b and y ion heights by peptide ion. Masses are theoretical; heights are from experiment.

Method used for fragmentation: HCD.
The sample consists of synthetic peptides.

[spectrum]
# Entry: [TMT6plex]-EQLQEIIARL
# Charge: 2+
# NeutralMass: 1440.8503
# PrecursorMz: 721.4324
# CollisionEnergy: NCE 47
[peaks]
1. mz[132.102] = 60 "y1"
2. mz[288.203] = 110 "y2"
3. mz[359.213] = 510 "b1"
4. mz[472.324] = 300 "y4"
5. mz[487.271] = 920 "b2"
6. mz[585.408] = 160 "y5"
7. mz[600.355] = 630 "b3"
8. mz[714.451] = 50 "y6"
9. mz[728.414] = 610 "b4"
10. mz[842.509] = 160 "y7"
11. mz[857.457] = 1000 "b5"
12. mz[955.594] = 80 "y8"
13. mz[970.541] = 320 "b6"
14. mz[1083.652] = 120 "y9"
15. mz[1154.662] = 70 "b8"

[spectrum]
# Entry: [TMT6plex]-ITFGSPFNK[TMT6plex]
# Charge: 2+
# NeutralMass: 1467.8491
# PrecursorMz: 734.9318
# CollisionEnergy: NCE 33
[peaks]
1. mz[343.254] = 150 "b1"
2. mz[376.276] = 60 "y1"
3. mz[444.302] = 80 "b2"
4. mz[490.319] = 30 "y2"
5. mz[591.370] = 60 "b3"
6. mz[637.387] = 10 "y3"
7. mz[648.392] = 50 "b4"
8. mz[734.440] = 1000 "y4"
9. mz[735.424] = 200 "b5"
10. mz[821.472] = 40 "y5"
11. mz[878.493] = 100 "y6"
12. mz[979.545] = 20 "b7"
13. mz[1025.562] = 70 "y7"
14. mz[1093.588] = 20 "b8"
15. mz[1126.609] = 170 "y8"

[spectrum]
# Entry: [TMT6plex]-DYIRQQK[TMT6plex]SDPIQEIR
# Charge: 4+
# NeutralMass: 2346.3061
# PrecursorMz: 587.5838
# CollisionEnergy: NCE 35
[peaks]
1. mz[175.119] = 80 "y1"
2. mz[288.203] = 160 "y2"
3. mz[345.197] = 40 "b1"
4. mz[389.226] = 20 "b4^2"
5. mz[508.260] = 30 "b2"
6. mz[531.631] = 1000 "b9^3"
7. mz[545.304] = 30 "y4"
8. mz[563.982] = 10 "b10^3"
9. mz[601.677] = 30 "b11^3"
10. mz[621.345] = 20 "b3"
11. mz[644.363] = 40 "b12^3"
12. mz[658.388] = 10 "y5"
13. mz[668.379] = 20 "y14^3"
14. mz[687.377] = 100 "b13^3"
15. mz[725.072] = 10 "b14^3"
16. mz[755.441] = 290 "y6"
17. mz[785.941] = 10 "y11^2"
18. mz[796.943] = 20 "b9^2"